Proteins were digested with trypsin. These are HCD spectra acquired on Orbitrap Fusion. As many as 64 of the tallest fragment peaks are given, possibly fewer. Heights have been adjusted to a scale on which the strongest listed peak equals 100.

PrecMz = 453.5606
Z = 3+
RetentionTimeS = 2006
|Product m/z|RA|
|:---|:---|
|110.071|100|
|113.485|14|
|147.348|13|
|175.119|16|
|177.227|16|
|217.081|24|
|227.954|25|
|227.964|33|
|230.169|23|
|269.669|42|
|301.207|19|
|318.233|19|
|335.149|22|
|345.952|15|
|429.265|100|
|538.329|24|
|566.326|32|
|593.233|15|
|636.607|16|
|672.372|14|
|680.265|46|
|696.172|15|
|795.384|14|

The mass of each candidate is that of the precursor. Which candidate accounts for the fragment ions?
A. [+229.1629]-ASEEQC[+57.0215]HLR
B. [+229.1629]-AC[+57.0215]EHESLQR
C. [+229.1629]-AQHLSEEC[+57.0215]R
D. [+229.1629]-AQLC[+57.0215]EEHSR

The answer is C. How many b and y ions match? 2 for A, 2 for B, 7 for C and 3 for D.

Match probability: 0.99
Ion assignments:
imm H: 110.071
b2: 429.265
y5: 680.265
b3: 566.326
internal-SE: 217.081
a3: 538.329
whole tag: 230.169
y2: 335.149
b1: 301.207
y1: 175.119
y4: 593.233